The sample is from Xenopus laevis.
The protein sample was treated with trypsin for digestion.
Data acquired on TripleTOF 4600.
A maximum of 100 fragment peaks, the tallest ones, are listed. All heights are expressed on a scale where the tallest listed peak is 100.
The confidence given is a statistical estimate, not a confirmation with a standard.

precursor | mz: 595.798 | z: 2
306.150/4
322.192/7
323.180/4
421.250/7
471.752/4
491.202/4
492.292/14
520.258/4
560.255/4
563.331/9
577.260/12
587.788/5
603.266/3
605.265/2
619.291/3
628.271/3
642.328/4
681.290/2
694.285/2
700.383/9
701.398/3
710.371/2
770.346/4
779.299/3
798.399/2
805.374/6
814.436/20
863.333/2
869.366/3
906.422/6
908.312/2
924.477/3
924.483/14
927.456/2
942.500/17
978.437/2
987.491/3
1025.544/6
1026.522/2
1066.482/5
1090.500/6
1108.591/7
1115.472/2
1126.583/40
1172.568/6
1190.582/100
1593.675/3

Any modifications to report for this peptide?
Yes, list oxidation on M2.

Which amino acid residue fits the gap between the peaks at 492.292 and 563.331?
The peaks are 71.039 apart, matching alanine (A) with residue mass 71.037.

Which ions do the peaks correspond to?
322.192 = y2; 421.250 = y3; 492.292 = y4; 563.331 = y5; 700.383 = y6; 814.436 = y7; 942.500 = y8; 471.752 = y8 2+; 491.202 = b4; 681.290 = b6-H2O; 1190.582 = parent

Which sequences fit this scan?
TM[Oxidation]QNHAAVFR
ID confidence: 0.90